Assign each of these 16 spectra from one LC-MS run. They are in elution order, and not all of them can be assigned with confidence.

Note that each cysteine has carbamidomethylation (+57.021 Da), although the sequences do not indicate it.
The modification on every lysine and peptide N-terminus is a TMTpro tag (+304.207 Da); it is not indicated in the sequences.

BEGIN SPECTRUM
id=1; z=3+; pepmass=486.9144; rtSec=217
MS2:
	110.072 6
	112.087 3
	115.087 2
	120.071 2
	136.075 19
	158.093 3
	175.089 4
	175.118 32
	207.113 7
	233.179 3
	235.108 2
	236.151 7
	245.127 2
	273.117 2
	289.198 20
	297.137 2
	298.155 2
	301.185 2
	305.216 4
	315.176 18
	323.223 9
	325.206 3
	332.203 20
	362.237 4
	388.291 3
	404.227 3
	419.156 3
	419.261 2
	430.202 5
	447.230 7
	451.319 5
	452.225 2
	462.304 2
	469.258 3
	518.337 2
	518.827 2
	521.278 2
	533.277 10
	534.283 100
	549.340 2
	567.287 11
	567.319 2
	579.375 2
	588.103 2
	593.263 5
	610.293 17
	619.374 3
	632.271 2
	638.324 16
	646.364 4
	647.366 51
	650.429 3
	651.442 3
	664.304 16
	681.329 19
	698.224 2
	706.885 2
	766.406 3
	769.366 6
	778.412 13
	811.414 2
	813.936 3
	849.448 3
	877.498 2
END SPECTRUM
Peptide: GGDLMAYDR[Deamidated]R
Certainty: 0.90
Modifications: citrullination on R9
Bond coverage: 9 of 9
Taxon: Homo sapiens
Peak annotations: 175.12 y1, 332.20 y2, 447.23 y3, 610.29 y4, 681.33 y5, 362.24 b1, 419.26 b2, 534.28 b3, 647.37 b4, 778.41 b5, 849.45 b6, 158.09 y1-NH3, 315.18 y2-NH3, 430.20 y3-NH3, 593.26 y4-NH3, 297.14 y4-NH3++, 664.30 y5-NH3, 619.37 a4, 207.11 int. AY-CO, 235.11 int. AY, 273.12 int. DR[Deamidated], 112.09 imm(R-NH3), 136.08 imm(Y), 305.22 cleaved tag

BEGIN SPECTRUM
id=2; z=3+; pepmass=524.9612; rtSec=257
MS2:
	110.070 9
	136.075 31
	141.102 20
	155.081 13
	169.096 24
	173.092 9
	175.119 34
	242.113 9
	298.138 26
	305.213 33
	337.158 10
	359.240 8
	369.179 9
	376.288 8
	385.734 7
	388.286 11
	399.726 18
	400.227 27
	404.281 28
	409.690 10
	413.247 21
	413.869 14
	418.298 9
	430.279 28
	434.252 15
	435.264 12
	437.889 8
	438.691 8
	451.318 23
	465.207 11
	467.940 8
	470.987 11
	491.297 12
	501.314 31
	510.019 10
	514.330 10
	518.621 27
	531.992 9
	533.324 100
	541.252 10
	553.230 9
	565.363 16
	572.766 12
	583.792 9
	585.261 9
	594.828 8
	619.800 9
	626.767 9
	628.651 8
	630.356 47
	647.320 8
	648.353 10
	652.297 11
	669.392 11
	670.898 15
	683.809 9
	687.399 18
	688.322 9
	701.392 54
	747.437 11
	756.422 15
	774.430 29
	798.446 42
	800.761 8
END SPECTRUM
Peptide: VEPGSPAEAAALR isolated at M+1
Certainty: 0.99
Modifications: only the fixed ones
Bond coverage: 10 of 12
Taxon: Homo sapiens
Peak annotations: 175.12 y1, 359.24 y3, 430.28 y4, 501.31 y5, 630.36 y6, 701.39 y7, 798.45 y8, 399.73 y8++, 404.28 b1, 533.32 b2, 687.40 b4, 774.43 b5, 413.25 y4-NH3, 669.39 b4-H2O, 756.42 b5-H2O, 376.29 a1, 518.62 p-H2O+++, 141.10 int. PA-CO, 155.08 int. PG, 169.10 int. PA, 242.11 int. PGS, 298.14 int. PAE, 369.18 int. PAEA, 305.21 cleaved tag, 400.23 y8++ isotope

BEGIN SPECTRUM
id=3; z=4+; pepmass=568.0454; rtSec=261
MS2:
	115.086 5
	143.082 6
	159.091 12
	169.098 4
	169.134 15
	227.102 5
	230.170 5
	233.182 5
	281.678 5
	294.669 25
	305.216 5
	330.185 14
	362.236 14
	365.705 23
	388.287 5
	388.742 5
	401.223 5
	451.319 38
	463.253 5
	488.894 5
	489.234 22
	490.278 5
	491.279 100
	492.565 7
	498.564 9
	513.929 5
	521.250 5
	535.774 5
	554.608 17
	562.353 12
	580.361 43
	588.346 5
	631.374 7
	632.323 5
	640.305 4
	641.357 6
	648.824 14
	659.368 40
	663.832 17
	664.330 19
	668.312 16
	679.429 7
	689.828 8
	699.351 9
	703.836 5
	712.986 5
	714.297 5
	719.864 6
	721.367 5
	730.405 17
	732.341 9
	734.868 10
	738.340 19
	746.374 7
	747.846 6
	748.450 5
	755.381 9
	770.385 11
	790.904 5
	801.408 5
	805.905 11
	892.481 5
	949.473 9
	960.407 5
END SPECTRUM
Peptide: GEPAAAAAPEAGASPVEK and a calcium ion in place of two protons (+37.947 Da), position not fixed by the fragments
Certainty: 0.90
Taxon: Homo sapiens
Peak annotations: 451.32 y1, 580.36 y2, 679.43 y3, 388.74 y4++, 663.83 y10++, 699.35 y11++, 734.87 y12++, 770.39 y13++, 805.91 y14++, 362.24 b1, 491.28 b2, 659.37 b4, 730.41 b5, 562.35 y2-H2O, 281.68 y2-H2O++, 641.36 b4-H2O, 631.37 a4, 115.09 int. AA-CO, 143.08 int. AA, 169.10 int. PA, 227.10 int. EP, 305.22 cleaved tag, 664.33 y10++ isotope

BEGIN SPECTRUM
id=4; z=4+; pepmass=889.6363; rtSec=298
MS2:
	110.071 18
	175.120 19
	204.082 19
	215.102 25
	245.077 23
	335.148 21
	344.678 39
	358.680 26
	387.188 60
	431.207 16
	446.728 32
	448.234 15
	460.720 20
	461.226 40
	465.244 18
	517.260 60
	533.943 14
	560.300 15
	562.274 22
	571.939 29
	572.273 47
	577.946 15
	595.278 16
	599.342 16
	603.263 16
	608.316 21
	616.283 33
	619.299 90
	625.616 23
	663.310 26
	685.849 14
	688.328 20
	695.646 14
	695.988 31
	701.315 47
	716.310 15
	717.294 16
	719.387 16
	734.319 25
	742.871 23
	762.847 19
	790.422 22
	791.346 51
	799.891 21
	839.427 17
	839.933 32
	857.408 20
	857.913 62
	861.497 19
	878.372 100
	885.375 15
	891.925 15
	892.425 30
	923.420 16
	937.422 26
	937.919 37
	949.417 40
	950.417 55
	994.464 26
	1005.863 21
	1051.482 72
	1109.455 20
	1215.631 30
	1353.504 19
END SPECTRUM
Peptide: CNHGFILSHNNDCIDVDECASGN[Deamidated]GNLCR isolated at M+2
Certainty: 0.90
Modifications: deamidation on N23
Bond coverage: 22 of 27
Taxon: Homo sapiens
Peak annotations: 175.12 y1, 335.15 y2, 448.23 y3, 562.27 y4, 619.30 y5, 734.32 y6, 791.35 y7, 878.37 y8, 949.42 y9, 1109.46 y10, 1353.50 y12, 465.24 b1, 358.68 b3++, 387.19 b4++, 460.72 b5++, 517.26 b6++, 685.85 b9++, 742.87 b10++, 799.89 b11++, 857.41 b12++, 571.94 b12+++, 937.42 b13++, 1051.48 b15++, 701.32 b15+++, 431.21 y3-NH3, 717.29 y6-NH3, 1215.63 b8-H2O, 608.32 b8-H2O++, 215.10 int. DV, 245.08 int. DE, 110.07 imm(H), 572.27 b12+++ isotope, 857.91 b12++ isotope, 937.92 b13++ isotope, 950.42 y9 isotope

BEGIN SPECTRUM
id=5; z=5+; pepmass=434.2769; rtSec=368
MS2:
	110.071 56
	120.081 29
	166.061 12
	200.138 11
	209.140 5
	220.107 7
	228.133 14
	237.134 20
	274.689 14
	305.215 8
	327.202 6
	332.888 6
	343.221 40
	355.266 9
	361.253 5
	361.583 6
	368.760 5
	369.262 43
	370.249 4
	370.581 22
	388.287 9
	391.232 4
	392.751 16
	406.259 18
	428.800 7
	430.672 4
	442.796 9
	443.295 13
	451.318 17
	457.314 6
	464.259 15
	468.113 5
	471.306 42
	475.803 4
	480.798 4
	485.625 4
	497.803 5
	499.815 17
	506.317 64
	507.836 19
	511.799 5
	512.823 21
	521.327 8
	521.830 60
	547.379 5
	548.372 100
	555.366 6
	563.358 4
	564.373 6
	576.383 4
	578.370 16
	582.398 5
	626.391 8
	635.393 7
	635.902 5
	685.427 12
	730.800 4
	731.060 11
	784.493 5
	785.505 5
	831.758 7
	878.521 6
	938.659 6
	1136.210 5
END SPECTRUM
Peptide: KFGTINIVHPK isolated at M+1
Certainty: 0.99
Modifications: only the fixed ones
Bond coverage: 10 of 10
Taxon: Homo sapiens
Peak annotations: 451.32 y1, 548.37 y2, 274.69 y2++, 685.43 y3, 343.22 y3++, 784.49 y4, 392.75 y4++, 506.32 y6++, 369.26 b1++, 442.80 b2++, 471.31 b3++, 521.83 b4++, 578.37 b5++, 635.39 b6++, 497.80 y6-NH3++, 512.82 b4-H2O++, 626.39 b6-H2O++, 430.67 p-NH3^5, 200.14 int. IN-CO, 209.14 int. VH-CO, 228.13 int. IN, 237.13 int. VH, 327.20 int. NIV, 464.26 int. NIVH, 110.07 imm(H), 120.08 imm(F), 305.22 cleaved tag, 443.30 b2++ isotope

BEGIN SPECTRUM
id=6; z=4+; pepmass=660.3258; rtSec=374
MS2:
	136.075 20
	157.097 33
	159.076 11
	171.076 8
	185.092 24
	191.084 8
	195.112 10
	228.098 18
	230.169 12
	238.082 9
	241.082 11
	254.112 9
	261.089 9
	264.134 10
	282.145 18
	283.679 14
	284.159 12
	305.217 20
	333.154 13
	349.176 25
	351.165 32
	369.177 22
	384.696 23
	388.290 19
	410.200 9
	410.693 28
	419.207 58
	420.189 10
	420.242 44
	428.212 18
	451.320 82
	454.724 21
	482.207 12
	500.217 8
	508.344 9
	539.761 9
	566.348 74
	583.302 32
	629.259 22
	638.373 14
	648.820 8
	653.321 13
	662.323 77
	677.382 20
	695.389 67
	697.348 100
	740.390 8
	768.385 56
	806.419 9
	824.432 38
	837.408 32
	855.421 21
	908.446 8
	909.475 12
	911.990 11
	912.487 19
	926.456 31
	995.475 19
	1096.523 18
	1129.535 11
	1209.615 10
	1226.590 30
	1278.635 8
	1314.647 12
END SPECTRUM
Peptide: DYNASASTISPPSSMEEDK isolated at M+1
Certainty: 0.99
Modifications: only the fixed ones
Bond coverage: 13 of 18
Taxon: Homo sapiens
Peak annotations: 451.32 y1, 566.35 y2, 283.68 y2++, 695.39 y3, 824.43 y4, 1129.54 y7, 1226.59 y8, 662.32 y9++, 420.24 b1, 583.30 b2, 697.35 b3, 768.39 b4, 855.42 b5, 926.46 b6, 1314.65 b10, 677.38 y3-H2O, 806.42 y4-H2O, 653.32 y9-H2O++, 837.41 b5-H2O, 908.45 b6-H2O, 995.48 b7-H2O, 1096.52 b8-H2O, 1209.62 b9-H2O, 740.39 a4, 157.10 int. SP-CO, 159.08 int. AS, 185.09 int. SP, 195.11 int. PP, 261.09 int. ME, 264.13 int. SPP-H2O, 282.15 int. SPP, 369.18 int. SPPS, 500.22 int. PPSSM, 629.26 int. PPSSME, 136.08 imm(Y), 305.22 cleaved tag

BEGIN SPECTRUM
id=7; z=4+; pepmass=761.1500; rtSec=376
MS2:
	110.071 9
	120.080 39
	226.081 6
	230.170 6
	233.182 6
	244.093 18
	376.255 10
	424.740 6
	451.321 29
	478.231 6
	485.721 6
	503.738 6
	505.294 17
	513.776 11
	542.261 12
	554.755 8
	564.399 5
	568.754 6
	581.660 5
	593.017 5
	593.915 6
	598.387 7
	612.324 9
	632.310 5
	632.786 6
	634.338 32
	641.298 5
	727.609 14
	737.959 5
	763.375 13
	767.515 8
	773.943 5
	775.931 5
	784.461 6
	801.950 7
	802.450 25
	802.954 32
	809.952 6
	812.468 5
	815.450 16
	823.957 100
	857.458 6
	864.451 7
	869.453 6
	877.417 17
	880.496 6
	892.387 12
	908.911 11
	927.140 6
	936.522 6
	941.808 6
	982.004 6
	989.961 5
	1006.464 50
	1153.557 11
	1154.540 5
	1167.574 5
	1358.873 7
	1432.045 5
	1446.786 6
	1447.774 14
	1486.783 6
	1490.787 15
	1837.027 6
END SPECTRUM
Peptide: AEEENEFQIPGRTRPSSDQ[Deamidated]LK isolated at M+1
Certainty: 0.90
Modifications: deamidation on Q19
Bond coverage: 10 of 20
Taxon: Homo sapiens
Peak annotations: 451.32 y1, 564.40 y2, 823.96 y12++, 880.50 y13++, 376.26 b1, 505.29 b2, 634.34 b3, 763.38 b4, 877.42 b5, 1006.46 b6, 815.45 y12-NH3++, 226.08 int. EN-H2O, 244.09 int. EN, 120.08 imm(F)

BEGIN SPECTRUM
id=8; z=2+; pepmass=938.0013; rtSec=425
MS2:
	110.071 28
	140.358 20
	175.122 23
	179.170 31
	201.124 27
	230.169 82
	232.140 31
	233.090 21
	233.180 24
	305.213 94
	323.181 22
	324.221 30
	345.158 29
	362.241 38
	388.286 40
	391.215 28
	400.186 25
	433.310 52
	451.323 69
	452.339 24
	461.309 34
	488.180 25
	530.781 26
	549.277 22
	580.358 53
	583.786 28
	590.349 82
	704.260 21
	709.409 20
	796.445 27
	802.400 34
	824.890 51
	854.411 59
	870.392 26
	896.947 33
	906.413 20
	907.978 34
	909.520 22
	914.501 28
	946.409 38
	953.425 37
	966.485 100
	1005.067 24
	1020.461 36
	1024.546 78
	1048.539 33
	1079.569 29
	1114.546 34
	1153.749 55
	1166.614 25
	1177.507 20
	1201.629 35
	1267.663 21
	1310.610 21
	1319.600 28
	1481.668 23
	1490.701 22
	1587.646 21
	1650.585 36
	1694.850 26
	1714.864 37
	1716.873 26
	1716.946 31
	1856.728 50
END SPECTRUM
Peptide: GVEGGFDLSEEK
Certainty: 0.99
Modifications: only the fixed ones
Bond coverage: 9 of 11
Taxon: Homo sapiens
Peak annotations: 451.32 y1, 580.36 y2, 709.41 y3, 796.45 y4, 909.52 y5, 1024.55 y6, 362.24 b1, 461.31 b2, 590.35 b3, 966.49 b7, 1079.57 b8, 1166.61 b9, 1267.66 y9-H2O, 433.31 a2, 305.21 cleaved tag

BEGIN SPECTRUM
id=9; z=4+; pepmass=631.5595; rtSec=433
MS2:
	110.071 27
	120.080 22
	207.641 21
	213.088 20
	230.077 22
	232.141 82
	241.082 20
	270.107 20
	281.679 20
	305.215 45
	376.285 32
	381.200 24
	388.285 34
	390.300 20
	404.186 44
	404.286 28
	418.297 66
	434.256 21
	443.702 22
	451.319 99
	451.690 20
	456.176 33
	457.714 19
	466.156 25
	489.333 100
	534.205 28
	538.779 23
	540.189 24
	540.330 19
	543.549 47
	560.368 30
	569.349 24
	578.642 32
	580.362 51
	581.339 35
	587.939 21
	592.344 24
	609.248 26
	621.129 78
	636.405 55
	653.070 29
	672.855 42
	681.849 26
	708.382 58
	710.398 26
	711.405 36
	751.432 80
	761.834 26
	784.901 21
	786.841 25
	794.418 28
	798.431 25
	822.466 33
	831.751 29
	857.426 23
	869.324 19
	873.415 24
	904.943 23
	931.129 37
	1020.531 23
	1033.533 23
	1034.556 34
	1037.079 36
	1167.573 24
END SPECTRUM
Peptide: IAFDAESEPNN[Deamidated]SSGSMEK isolated at M+1
Certainty: 0.45
Close rivals: IAFDAESEPN[Deamidated]NSSGSMEK isolated at M+1 (confidence 0.40)
Taxon: Homo sapiens
Peak annotations (top candidate): 451.32 y1, 580.36 y2, 711.41 y3, 798.43 y4, 418.30 b1, 489.33 b2, 636.41 b3, 751.43 b4, 822.47 b5, 1167.57 b8, 281.68 y2-H2O++, 1020.53 b7-H2O, 390.30 a1, 120.08 imm(F), 305.22 cleaved tag

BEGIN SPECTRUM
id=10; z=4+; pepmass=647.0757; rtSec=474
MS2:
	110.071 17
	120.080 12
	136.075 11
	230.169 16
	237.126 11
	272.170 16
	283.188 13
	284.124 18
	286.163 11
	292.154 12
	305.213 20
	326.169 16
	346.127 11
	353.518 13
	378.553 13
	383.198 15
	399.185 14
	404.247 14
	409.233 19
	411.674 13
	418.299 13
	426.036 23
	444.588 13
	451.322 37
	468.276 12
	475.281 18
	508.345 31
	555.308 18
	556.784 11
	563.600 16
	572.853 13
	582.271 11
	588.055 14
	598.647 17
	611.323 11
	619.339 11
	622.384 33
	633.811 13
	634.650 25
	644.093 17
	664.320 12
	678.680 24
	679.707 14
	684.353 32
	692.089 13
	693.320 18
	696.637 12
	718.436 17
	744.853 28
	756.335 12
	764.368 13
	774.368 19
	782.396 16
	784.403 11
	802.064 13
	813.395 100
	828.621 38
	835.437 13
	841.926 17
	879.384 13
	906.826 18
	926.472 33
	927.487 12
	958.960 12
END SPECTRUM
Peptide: YSEEILGPLDHDDQCGK isolated at M+1
Certainty: 0.99
Modifications: only the fixed ones
Bond coverage: 10 of 16
Taxon: Homo sapiens
Peak annotations: 451.32 y1, 508.35 y2, 582.27 y7++, 744.85 y10++, 468.28 b1, 555.31 b2, 684.35 b3, 813.40 b4, 926.47 b5, 958.96 b14++, 764.37 y11-H2O++, 326.17 int. PLD, 110.07 imm(H), 136.08 imm(Y), 305.21 cleaved tag

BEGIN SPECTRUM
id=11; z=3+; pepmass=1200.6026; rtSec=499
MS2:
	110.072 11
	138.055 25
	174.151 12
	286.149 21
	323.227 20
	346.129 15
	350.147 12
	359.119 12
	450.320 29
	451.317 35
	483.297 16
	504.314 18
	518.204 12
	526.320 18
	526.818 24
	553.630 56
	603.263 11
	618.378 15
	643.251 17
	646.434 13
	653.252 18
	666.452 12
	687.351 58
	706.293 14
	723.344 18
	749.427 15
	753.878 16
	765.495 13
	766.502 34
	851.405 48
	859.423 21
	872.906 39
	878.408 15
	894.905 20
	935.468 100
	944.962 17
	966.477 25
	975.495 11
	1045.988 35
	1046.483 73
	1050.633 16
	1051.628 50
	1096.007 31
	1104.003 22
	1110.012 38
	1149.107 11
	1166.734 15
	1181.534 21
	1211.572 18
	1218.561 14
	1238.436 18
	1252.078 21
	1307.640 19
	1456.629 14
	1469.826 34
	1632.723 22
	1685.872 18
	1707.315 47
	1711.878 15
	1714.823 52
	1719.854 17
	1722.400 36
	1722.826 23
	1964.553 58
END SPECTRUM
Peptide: VNRPGWNEDDDVSVSDESELPTSTTLK isolated at M+1
Certainty: 0.60
Peak annotations: 451.32 y1, 766.50 y4, 1051.63 y7, 526.32 y7++, 1711.88 y13, 851.41 b12++, 1110.01 b17++, 935.47 b14-H2O++, 646.43 a3, 359.12 int. NED, 526.82 y7++ isotope

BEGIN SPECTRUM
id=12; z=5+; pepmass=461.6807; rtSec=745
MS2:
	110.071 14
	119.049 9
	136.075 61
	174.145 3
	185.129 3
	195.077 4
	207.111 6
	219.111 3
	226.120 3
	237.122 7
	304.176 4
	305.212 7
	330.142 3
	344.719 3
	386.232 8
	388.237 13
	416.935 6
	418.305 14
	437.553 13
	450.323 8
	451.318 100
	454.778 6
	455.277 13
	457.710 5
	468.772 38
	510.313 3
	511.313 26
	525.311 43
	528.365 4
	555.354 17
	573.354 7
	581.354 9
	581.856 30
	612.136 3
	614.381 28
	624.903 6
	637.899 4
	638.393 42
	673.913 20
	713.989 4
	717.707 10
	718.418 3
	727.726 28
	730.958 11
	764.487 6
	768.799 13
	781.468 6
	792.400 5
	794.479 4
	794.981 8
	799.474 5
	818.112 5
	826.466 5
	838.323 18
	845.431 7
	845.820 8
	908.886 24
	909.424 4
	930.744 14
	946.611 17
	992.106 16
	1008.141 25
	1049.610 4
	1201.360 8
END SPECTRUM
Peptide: IHPFHILIALETYK isolated at M+1
Certainty: 0.99
Modifications: only the fixed ones
Bond coverage: 10 of 13
Taxon: Homo sapiens
Peak annotations: 451.32 y1, 614.38 y2, 555.35 b2, 799.47 b4, 468.77 b5++, 1049.61 b6, 525.31 b6++, 581.86 b7++, 388.24 b7+++, 638.39 b8++, 673.91 b9++, 794.98 b11++, 826.47 y4-H2O, 781.47 b4-H2O, 185.13 int. IA, 110.07 imm(H), 136.08 imm(Y), 305.21 cleaved tag

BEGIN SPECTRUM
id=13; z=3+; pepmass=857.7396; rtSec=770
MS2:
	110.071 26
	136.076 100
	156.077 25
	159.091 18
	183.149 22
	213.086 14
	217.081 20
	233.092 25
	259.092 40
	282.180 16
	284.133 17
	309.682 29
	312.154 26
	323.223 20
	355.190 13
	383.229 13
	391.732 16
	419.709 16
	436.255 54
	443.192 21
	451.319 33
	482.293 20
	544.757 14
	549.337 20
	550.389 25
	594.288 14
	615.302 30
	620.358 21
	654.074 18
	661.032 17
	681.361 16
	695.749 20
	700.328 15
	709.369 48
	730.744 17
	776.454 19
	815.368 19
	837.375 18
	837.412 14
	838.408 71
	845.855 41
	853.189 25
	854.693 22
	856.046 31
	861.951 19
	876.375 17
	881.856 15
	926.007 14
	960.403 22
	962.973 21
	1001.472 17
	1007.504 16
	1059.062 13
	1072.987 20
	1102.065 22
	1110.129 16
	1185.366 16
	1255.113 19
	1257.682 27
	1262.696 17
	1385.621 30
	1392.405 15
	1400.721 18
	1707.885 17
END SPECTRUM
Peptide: MICEYSEEVTPIAVEMTQH
Certainty: 0.90
Modifications: only the fixed ones
Bond coverage: 8 of 18
Taxon: Homo sapiens
Peak annotations: 156.08 y1, 284.13 y2, 815.37 y7, 436.26 b1, 549.34 b2, 709.37 b3, 838.41 b4, 1001.47 b5, 1007.50 y9-H2O, 282.18 int. PIA, 383.23 int. TPIA, 110.07 imm(H), 136.08 imm(Y)

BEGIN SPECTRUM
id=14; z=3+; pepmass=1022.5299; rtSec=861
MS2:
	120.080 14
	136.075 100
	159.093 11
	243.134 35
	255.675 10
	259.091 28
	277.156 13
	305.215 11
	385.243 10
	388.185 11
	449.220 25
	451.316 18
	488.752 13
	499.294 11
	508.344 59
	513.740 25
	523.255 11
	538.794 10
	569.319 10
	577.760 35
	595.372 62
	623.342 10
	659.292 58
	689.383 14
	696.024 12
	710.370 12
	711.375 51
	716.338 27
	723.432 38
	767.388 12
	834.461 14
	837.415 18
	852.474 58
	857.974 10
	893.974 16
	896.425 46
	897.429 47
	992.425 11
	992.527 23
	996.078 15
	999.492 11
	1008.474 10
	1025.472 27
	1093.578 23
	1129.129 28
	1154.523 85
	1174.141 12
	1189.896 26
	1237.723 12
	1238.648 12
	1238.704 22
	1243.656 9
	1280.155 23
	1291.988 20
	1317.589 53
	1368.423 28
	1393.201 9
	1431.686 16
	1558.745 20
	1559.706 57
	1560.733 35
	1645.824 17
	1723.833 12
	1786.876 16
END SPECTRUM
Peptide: EFEGEEEYLEILGITREQSGK isolated at M+1
Certainty: 0.70
Close rivals: EFEGEEEYLEILGITREQ[Deamidated]SGK (confidence 0.20)
Either deamidation, or the instrument picked a heavier isotope.
Taxon: Homo sapiens
Peak annotations (top candidate): 451.32 y1, 508.34 y2, 595.37 y3, 723.43 y4, 852.47 y5, 710.37 b3, 767.39 b4, 896.43 b5, 1025.47 b6, 1154.52 b7, 1317.59 b8, 1559.71 b10, 834.46 y5-H2O, 243.13 int. LE, 259.09 int. EE, 277.16 int. YL, 385.24 int. LGIT, 120.08 imm(F), 136.08 imm(Y), 305.22 cleaved tag, 711.38 b3 isotope, 897.43 b5 isotope

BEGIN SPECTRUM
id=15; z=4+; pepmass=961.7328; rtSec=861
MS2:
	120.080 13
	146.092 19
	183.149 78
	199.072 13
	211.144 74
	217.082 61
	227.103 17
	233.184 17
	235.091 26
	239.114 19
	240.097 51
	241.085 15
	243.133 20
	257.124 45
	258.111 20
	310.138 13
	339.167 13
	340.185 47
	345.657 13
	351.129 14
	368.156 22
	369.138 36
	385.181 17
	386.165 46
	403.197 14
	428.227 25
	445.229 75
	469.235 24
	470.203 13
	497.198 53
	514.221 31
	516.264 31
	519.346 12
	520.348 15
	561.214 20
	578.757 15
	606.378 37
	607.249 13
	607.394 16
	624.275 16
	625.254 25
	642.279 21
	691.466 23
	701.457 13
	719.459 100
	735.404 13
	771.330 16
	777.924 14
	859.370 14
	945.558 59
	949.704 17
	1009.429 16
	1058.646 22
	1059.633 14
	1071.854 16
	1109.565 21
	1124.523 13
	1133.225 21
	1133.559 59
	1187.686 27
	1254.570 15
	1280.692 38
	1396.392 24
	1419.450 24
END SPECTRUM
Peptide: TLSLPELEQQQEQQQEQQQEQVQMLAPLES isolated at M+2
Certainty: 0.90
Modifications: only the fixed ones
Bond coverage: 9 of 29
Taxon: Homo sapiens
Peak annotations: 235.09 y2, 445.23 y4, 516.26 y5, 519.35 b2, 606.38 b3, 719.46 b4, 945.56 b6, 1058.65 b7, 1187.69 b8, 217.08 y2-H2O, 701.46 b4-H2O, 691.47 a4, 340.19 int. LPE, 368.16 int. EQQ-H2O, 385.18 int. QQQ, 386.17 int. EQQ, 514.22 int. EQQQ, 520.35 b2 isotope

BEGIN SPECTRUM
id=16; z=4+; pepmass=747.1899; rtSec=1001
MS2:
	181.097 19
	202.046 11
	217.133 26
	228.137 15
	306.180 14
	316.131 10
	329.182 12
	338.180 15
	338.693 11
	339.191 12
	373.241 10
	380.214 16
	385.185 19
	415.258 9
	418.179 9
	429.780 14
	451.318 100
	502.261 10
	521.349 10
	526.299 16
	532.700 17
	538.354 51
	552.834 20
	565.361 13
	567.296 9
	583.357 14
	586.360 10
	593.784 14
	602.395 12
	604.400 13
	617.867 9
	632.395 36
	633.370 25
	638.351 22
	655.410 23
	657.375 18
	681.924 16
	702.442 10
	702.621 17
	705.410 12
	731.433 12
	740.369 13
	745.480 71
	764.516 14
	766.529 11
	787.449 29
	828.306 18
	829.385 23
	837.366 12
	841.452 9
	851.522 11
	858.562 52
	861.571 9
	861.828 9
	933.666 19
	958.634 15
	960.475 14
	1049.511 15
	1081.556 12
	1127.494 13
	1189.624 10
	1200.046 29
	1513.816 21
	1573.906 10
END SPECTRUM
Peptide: VDLLLVM[Oxidation]GTSLQVQPFASLISK isolated at M+2
Certainty: 0.80
Close rivals: VDLLLVMGTSLQVQP[Oxidation]FASLISK isolated at M+2 (confidence 0.10)
These differ only in where the modification sits.
Taxon: Homo sapiens
Peak annotations (top candidate): 451.32 y1, 538.35 y2, 764.52 y4, 632.40 b3, 745.48 b4, 858.56 b5, 1573.91 b12-NH3, 604.40 a3, 329.18 int. SLQ

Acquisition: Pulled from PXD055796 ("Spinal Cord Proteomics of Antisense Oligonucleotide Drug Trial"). The sample was sourced from Homo sapiens. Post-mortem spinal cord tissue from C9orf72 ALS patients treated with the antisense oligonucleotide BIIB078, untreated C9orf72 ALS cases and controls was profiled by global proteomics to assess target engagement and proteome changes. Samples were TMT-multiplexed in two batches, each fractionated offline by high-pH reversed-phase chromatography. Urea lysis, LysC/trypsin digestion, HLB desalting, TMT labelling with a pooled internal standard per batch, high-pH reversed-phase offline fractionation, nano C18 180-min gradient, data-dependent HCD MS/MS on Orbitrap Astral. Recorded for this sample: run type: fraction series; material: spinal cord tissue; extract: high-pH reversed-phase peptide fraction; fraction: 54. The digestion used trypsin. Mass spectrometer: Orbitrap Astral. Fragmentation method: HCD.